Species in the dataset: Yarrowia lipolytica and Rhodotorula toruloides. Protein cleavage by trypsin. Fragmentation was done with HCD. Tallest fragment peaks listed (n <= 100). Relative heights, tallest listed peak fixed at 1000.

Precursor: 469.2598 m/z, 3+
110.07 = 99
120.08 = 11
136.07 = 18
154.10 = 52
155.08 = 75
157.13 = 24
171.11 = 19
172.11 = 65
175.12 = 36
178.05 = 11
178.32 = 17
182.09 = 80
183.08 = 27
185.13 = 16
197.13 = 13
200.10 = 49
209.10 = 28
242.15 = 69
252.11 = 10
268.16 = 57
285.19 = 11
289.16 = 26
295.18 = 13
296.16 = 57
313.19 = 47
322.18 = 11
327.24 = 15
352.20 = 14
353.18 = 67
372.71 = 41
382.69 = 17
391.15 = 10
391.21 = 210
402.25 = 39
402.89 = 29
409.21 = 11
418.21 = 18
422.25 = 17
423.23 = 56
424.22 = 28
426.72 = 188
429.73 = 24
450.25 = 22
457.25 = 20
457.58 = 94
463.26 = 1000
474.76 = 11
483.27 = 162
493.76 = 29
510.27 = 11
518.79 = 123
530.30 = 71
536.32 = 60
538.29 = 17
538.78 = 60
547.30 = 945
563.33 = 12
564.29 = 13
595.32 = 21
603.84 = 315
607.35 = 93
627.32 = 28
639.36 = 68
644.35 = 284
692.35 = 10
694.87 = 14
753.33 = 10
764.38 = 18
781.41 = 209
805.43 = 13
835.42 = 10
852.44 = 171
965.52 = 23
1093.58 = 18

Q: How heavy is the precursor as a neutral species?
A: Mass (neutral) 1404.758 Da, computed as (m/z − 1.00728) × 3.

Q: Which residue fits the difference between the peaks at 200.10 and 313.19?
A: Observed 113.09, residue mass 113.08, matched to leucine or isoleucine (L/I).

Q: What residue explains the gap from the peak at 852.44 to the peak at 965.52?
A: A gap of 113.08 fits leucine or isoleucine (L/I), residue mass 113.08.

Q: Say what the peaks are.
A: 463.26 is prec-H2O 3+; 547.30 is y10 2+; 603.84 is y11 2+; 644.35 is y5; 391.21 is y6 2+; 781.41 is y6; 426.72 is y7 2+; 852.44 is y7; 483.27 is y8 2+; 518.79 is y9 2+; 110.07 is Imm-H; 607.35 is b7-H2O; 182.09 is b2-H2O; 530.30 is y4; 242.15 is int. QL; 639.36 is y12 2+; 353.18 is b4-NH3; 172.11 is a2; 538.78 is y10-NH3 2+; 536.32 is b6-H2O; 296.16 is b3-NH3; 423.23 is b5-H2O; 200.10 is b2; 313.19 is b3; 372.71 is b8-H2O 2+; 402.25 is y3; 175.12 is y1; 402.89 is y11 3+; 493.76 is b10-H2O 2+; 424.22 is b5-NH3; 209.10 is int. AH; 627.32 is y5-NH3; 183.08 is b2-NH3; 289.16 is y2; 429.73 is b9-H2O 2+; 157.13 is int. AI-CO; 965.52 is y8; 595.32 is y11-NH3 2+; 171.11 is int. IG; 418.21 is y7-NH3 2+; 764.38 is y6-NH3; 1093.58 is y10; 382.69 is y6-NH3 2+; 185.13 is int. AI; 352.20 is b4-H2O; 295.18 is b3-H2O; 510.27 is y9-NH3 2+; 285.19 is a3; 474.76 is y8-NH3 2+; 322.18 is int. IAH; 252.11 is int. HN; 835.42 is y7-NH3

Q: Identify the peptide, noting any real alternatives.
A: {"QAIGAIAHNQLNR": "99%"}